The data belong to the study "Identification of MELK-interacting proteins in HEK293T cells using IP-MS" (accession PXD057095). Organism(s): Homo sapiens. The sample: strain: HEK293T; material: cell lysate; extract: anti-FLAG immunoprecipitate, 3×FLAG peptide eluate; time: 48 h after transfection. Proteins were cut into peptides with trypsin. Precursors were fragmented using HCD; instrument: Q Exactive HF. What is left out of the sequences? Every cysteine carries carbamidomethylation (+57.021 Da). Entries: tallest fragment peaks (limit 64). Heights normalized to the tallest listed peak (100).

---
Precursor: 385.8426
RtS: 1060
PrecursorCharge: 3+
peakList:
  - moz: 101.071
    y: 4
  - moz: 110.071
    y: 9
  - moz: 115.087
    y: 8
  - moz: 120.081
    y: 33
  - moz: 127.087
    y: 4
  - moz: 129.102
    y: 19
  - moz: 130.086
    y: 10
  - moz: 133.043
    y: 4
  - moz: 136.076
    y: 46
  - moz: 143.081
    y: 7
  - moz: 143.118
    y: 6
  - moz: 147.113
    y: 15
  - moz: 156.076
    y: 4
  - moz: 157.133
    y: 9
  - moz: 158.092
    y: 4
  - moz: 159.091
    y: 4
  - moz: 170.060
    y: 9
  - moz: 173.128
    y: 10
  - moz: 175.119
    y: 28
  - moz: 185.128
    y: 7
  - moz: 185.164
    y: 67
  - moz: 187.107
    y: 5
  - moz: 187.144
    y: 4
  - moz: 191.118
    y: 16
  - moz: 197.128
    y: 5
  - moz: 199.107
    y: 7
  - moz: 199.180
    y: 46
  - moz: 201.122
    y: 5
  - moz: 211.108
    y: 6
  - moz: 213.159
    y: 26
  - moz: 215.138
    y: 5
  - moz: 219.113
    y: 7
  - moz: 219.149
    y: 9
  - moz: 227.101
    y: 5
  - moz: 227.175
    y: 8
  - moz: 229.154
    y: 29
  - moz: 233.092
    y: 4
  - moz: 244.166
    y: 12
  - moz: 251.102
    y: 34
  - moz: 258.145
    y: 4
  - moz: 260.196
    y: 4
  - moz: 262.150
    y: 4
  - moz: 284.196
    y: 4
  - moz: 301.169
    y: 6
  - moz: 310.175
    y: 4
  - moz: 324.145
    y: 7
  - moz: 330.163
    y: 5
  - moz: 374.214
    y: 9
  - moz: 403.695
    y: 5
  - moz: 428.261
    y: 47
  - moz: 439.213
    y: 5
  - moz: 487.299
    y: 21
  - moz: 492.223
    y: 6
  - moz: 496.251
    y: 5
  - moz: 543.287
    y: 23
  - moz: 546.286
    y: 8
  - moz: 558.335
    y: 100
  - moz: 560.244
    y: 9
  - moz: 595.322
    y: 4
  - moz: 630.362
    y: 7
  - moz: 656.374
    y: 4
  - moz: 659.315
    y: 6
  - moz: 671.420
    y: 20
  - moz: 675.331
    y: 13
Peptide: DYAFVHM[+15.9949]EK (firm, 99%)
Modifications: oxidation on M7; Formula: C52H74N12O16S; Monoisotopic mass: 1154.5066 Da; Error: -0.6 ppm; Backbone bonds with an ion: 5 of 8; Source protein: RNA-binding protein 14 (RBM14, Q96PK6); Location: 113-121; Protein's organism: Homo sapiens; Stretches of unproven order: D1-Y2, H6-E8
Identified fragments: H immonium (110.07); F immonium (120.08); y1-H2O (129.10); y1-NH3 (130.09); Y immonium (136.08); y1 (147.11); a2 (251.10); y2-H2O (258.15); y5(2+) (330.16); y6(2+) (403.70); y7(2+) (439.21); y4-CH4SO (496.25); y4 (560.24); y5 (659.32)